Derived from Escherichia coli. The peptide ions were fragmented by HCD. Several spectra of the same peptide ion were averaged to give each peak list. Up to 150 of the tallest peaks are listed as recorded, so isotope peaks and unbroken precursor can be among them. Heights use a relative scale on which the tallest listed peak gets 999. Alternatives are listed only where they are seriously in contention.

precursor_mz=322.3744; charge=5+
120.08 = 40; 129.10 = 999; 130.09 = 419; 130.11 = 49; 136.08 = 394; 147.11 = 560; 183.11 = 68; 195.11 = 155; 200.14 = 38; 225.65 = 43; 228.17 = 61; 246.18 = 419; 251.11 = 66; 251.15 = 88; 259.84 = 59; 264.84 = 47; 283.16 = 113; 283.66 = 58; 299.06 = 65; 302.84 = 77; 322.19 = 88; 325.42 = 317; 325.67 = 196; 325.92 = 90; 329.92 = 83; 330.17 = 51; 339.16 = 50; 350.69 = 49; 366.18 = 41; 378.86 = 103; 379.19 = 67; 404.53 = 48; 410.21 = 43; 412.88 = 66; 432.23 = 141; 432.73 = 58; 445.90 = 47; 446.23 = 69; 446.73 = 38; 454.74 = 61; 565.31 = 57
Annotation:
147.11  y1 +K
246.18  y2 +V
200.14  b2 +AK
225.65  b4(2+) +LH
565.31  b5 +D
283.16  b5(2+)
446.23  b7(2+) +YY
378.86  b9(3+) +KD
129.10  y1-H2O
130.09  y1-NH3
228.17  y2-H2O
183.11  b2-NH3
251.15  internal LH
366.18  internal LHD
136.08  imm. Y
130.11  y1-H2O 13C
283.66  b5(2+) 13C
379.19  b9(3+) 13C
446.73  b7(2+) 13C
Likeliest peptide: AKLHDYYKDEVVK [confident]
Formula: C74H114N18O22
Backbone bonds with an ion: 7 of 12
Protein: Large ribosomal subunit protein uL5 (rplE, P62399)
Organism: Escherichia coli